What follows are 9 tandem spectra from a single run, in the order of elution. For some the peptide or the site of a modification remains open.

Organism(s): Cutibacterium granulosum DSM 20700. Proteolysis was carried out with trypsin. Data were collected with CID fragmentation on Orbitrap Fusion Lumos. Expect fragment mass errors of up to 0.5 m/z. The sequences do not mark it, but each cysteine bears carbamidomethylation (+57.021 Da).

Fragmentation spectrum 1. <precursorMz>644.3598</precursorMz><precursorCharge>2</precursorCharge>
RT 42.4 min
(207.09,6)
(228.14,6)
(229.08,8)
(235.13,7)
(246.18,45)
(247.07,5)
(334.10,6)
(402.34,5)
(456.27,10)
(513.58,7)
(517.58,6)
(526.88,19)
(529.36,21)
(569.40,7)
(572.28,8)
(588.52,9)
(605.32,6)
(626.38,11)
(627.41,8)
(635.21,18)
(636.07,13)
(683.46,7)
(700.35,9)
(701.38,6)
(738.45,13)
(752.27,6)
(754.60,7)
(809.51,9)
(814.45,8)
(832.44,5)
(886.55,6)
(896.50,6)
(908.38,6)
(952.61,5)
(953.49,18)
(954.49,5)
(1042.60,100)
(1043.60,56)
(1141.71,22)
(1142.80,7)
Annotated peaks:
y2 +VK: 246.18
y5 +NLD: 588.52
y7 +LM: 832.44
b4: 456.27
b5 +L: 569.40
b6 +M: 700.35
b9 +NLD: 1042.60
b10 +V: 1141.71
y2-18: 228.14
b6-17: 683.46
prec-18(2+): 635.21
b9+i: 1043.60
b10+i: 1142.80
Rank 1: RLGELMNLDVK [0.99]
Precursor error: +2.6 ppm
Explained intensity: 56%
Backbone bonds with an ion: 5 of 10
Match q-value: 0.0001
Protein match: Phosphoglycerate kinase (pgk, U1F9C7)
Measured neutral mass: 1286.705 Da

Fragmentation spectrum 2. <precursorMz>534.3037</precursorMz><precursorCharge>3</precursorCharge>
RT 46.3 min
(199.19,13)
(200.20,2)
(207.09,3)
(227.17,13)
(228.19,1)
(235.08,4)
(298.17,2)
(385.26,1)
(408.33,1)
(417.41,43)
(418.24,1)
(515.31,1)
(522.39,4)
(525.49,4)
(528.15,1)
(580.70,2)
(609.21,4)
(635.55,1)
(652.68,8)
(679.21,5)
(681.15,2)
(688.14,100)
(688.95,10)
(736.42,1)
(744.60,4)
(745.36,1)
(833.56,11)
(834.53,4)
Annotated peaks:
y11(2+): 609.21
y12(2+) +S: 652.68
y14(2+) +IA: 744.60
b2 +II: 227.17
a2: 199.19
y13(2+) or y5: 688.14
Rank 1: IIASGGISTLEDLRR [0.90]
Precursor error: -3.2 ppm
Explained intensity: 58%
Backbone bonds with an ion: 4 of 14
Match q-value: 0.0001
Protein match: 1-(5-phosphoribosyl)-5-[(5-phosphoribosylamino)methylideneamino] imidazole-4-carboxamide isomerase (hisA, U1FEH9)
Measured neutral mass: 1599.889 Da

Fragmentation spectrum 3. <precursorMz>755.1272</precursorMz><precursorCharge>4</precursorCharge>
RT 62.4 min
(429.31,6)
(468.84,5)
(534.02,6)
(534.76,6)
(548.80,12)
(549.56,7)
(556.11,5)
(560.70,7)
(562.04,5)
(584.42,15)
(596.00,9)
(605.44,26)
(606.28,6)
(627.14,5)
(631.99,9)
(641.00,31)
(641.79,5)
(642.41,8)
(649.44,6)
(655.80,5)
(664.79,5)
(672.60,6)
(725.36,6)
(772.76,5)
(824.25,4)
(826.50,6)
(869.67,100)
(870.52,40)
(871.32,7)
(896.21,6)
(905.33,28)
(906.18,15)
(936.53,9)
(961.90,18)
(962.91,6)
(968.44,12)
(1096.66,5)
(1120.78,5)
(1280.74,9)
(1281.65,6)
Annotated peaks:
y17(2+): 869.67
y18(2+) +A: 905.33
y19(2+) +L: 961.90
b4: 429.31
b9: 936.53
b9(2+): 468.84
b10 +C: 1096.66
b10(2+): 548.80
b11(2+) +L: 605.44
b12 +A: 1280.74
b12(2+): 641.00
b12-18(2+): 631.99
b12+i: 1281.65
Rank 1: VLTDHAADLCLAPTEVAMGHLADEGLAAR [0.60]
Measured neutral mass: 3016.480 Da

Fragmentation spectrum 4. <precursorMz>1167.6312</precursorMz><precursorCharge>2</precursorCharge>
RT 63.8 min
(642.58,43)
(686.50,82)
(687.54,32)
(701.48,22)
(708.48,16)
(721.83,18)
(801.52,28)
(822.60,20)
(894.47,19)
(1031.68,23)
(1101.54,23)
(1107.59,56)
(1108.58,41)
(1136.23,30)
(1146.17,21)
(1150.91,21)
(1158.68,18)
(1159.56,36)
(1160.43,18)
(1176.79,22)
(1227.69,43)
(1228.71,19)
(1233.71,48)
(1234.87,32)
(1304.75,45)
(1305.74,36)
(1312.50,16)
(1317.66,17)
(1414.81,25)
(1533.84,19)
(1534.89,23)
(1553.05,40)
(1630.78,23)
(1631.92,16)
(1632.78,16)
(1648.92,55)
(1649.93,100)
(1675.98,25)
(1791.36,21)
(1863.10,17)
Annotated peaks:
y6: 686.50
y7 +D: 801.52
y11: 1227.69
y15: 1675.98
b6: 822.60
b9 +VGE: 1107.59
b13: 1533.84
b14 +D: 1648.92
b16 +TI: 1863.10
b14-18: 1630.78
prec-18(2+): 1158.68
prec-17(2+): 1159.56
y6+i: 687.54
b9+i: 1108.58
y11+i: 1228.71
b14-18+i: 1631.92
Rank 1: RFQQVYVGEPTVEDTIAILR [0.90]
Precursor error: +4.2 ppm
Explained intensity: 43%
Backbone bonds with an ion: 6 of 19
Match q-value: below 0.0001
Protein match: Chaperone protein ClpB (clpB, U1FBN0)
Measured neutral mass: 2333.248 Da

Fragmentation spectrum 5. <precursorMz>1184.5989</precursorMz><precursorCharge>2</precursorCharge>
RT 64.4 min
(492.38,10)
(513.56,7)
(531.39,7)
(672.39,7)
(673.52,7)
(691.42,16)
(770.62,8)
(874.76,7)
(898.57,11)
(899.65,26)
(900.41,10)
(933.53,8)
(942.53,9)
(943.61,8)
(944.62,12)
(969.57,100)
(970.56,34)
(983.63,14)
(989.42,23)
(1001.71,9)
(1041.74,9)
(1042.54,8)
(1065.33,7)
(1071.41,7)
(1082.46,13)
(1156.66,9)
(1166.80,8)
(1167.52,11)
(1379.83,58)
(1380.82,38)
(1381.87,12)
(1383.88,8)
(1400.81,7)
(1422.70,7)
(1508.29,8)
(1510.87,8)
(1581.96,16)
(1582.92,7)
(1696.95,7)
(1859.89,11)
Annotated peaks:
y9: 969.57
y10 +I: 1082.46
y13 +PEA: 1379.83
y14 +M: 1510.87
y15 +A: 1581.96
y16 +D: 1696.95
y17 +Y: 1859.89
b6: 672.39
b9 +DAM: 989.42
b5-17: 492.38
b7-17: 770.62
y9+i: 970.56
y13+i: 1380.82
y15+i: 1582.92
Rank 1: IGQPIYDAMPEAIPLGHFDGAR [0.90]
Precursor error: +6.4 ppm
Explained intensity: 57%
Backbone bonds with an ion: 7 of 21
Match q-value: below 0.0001
Measured neutral mass: 2367.183 Da

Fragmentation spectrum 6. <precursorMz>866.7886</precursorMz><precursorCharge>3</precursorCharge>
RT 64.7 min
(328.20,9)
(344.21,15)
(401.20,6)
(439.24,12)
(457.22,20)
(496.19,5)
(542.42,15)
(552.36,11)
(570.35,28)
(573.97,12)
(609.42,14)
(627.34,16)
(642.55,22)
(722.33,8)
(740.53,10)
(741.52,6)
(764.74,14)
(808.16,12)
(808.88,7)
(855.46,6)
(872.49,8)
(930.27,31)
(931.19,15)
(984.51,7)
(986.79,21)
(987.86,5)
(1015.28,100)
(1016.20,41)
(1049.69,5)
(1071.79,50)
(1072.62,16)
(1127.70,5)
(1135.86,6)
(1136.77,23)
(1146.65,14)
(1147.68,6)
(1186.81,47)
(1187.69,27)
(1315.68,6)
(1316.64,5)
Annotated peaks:
y10: 1049.69
y11 +P: 1146.65
y11(2+): 573.97
y12(2+) +H: 642.55
y14(2+) +MI: 764.74
y15(2+) +S: 808.16
y16(2+) +E: 872.49
y17(2+) +D: 930.27
y18(2+) +L: 986.79
y19(2+) +G: 1015.28
y20(2+) +L: 1071.79
y21(2+) +E: 1135.86
y22(2+) +T: 1186.81
b3 +LIT: 328.20
b4 +E: 457.22
b5 +L: 570.35
b6 +G: 627.34
b7 +L: 740.53
b8 +D: 855.46
b9 +E: 984.51
b12 +SMI: 1315.68
b4-18: 439.24
b5-18: 552.36
b6-18: 609.42
a5: 542.42
b7+i: 741.52
y11+i: 1147.68
b12+i: 1316.64
Rank 1: LITELGLDESMIHPTQGTSLLSSR [0.99]
Precursor error: +2.7 ppm
Explained intensity: 75%
Backbone bonds with an ion: 12 of 23
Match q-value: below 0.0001
Measured neutral mass: 2597.344 Da

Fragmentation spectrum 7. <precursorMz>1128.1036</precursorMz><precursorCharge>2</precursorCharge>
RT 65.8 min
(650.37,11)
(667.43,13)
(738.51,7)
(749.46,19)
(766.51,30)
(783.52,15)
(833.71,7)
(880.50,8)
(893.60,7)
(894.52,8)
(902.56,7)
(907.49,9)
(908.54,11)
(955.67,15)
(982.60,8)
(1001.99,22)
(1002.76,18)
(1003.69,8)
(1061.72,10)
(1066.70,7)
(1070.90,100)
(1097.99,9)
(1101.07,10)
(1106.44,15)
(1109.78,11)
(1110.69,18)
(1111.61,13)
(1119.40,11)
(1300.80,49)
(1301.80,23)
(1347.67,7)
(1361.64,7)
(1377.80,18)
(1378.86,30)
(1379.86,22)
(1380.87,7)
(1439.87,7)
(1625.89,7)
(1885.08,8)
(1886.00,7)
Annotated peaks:
y8: 880.50
y9 +W: 1066.70
y11 +PH: 1300.80
y18(2+): 1070.90
b8: 955.67
b16: 1885.08
y12-17: 1439.87
y13-17: 1625.89
y18-18(2+): 1061.72
a11: 1347.67
prec-18(2+): 1119.40
y11+i: 1301.80
b16+i: 1886.00
Rank 1: DIAVTLWRPHWAYGAFPVR [0.90]
Precursor error: +5.6 ppm
Explained intensity: 42%
Backbone bonds with an ion: 5 of 18
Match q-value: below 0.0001
Measured neutral mass: 2254.193 Da

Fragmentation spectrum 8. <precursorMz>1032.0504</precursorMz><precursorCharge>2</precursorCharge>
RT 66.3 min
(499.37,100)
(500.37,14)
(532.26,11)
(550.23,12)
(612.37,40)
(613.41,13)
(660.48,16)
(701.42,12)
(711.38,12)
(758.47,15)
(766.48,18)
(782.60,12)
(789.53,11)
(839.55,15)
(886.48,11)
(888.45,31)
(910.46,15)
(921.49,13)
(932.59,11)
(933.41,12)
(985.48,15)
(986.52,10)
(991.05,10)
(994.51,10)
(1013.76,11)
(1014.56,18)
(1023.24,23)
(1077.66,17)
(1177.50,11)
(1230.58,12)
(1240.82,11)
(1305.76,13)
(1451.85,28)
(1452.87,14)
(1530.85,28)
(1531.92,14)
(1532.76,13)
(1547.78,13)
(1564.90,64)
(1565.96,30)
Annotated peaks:
y4: 499.37
y5 +I: 612.37
y6 +V: 711.38
y7 +A: 782.60
y8 +G: 839.55
y9 +A: 910.46
y12 +TTQ: 1240.82
b14: 1451.85
b15 +I: 1564.90
b15-17: 1547.78
prec-18(2+): 1023.24
y4+i: 500.37
y5+i: 613.41
b14+i: 1452.87
b15+i: 1565.96
Rank 1: YVQLGDFTTQAGAVIPQVR [0.90]
Precursor error: +0.7 ppm
Explained intensity: 53%
Backbone bonds with an ion: 7 of 18
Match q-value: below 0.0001
Protein match: Homoserine O-acetyltransferase (metX, U1FEN6)
Measured neutral mass: 2062.086 Da

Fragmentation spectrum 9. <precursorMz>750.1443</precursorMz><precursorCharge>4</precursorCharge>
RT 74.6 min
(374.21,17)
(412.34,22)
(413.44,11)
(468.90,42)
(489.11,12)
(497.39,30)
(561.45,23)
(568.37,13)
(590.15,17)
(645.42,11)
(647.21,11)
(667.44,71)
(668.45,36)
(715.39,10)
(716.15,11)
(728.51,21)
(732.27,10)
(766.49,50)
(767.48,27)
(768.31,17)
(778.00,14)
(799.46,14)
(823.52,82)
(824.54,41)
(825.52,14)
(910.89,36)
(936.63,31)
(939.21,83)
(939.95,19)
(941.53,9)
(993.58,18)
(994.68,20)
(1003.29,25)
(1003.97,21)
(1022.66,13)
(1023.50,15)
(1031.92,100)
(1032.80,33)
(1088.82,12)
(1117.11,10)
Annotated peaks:
y13(2+): 715.39
y16(2+) +ENF: 910.89
y17(2+) +G: 939.21
y18(2+) +Q: 1003.29
y19(2+) +G: 1031.92
y22(3+) +VGL: 778.00
b5: 568.37
b6 +V: 667.44
b7 +V: 766.49
b8 +G: 823.52
b8(2+): 412.34
b9 +L: 936.63
b9(2+): 468.90
b10 +G: 993.58
b10(2+): 497.39
b11(2+) +Q: 561.45
b12(2+) +G: 590.15
y19-18(2+): 1022.66
b6+i: 668.45
b7+i: 767.48
b8+i: 824.54
Rank 1: RNSPLVVGLGQGENFLASDVAAFIEHTR [0.90]
Precursor error: +0.4 ppm
Explained intensity: 73%
Backbone bonds with an ion: 9 of 27
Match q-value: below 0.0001
Measured neutral mass: 2996.548 Da